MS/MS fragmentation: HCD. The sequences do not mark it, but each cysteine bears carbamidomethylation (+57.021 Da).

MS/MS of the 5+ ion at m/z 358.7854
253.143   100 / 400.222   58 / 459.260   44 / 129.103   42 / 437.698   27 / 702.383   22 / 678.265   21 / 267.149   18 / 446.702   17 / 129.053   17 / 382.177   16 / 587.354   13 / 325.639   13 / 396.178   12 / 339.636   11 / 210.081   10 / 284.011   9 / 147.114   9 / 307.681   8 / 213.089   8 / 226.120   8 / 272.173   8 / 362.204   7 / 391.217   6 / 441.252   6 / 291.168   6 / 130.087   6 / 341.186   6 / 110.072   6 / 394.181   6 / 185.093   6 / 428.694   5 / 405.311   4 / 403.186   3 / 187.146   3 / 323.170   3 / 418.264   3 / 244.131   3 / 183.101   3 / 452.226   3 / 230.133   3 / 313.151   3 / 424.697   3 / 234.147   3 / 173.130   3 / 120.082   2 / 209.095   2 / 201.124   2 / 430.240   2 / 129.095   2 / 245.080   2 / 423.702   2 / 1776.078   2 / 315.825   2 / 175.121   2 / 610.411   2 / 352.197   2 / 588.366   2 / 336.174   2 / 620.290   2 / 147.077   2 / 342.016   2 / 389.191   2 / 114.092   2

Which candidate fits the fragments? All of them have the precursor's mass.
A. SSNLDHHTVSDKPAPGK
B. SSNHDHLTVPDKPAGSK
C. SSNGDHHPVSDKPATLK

SSNHDHLTVPDKPAGSK, candidate B. Ion matches (b and y): 5 for A, 14 for B and 2 for C.

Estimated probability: 0.99
Labelled peaks: 110.072: immonium H, 129.103: y1-H2O, 130.087: y1-NH3, 147.077: a2, 147.114: y1, 173.130: internal TV-CO, 185.093: internal PD-CO, 201.124: internal TV, 213.089: internal PD, 226.120: internal PAG, 230.133: y5 2+, 234.147: y2, 244.131: internal DK, 267.149: y8 3+, 291.168: y3, 313.151: internal PAGS, 339.636: b6 2+, 341.186: internal PDK, 362.204: y4, 391.217: y8-H2O 2+, 396.178: b7 2+, 400.222: y8 2+, 437.698: b8-H2O 2+, 441.252: y5-H2O, 446.702: b8 2+, 459.260: y5, 587.354: y6, 678.265: b6, 702.383: y7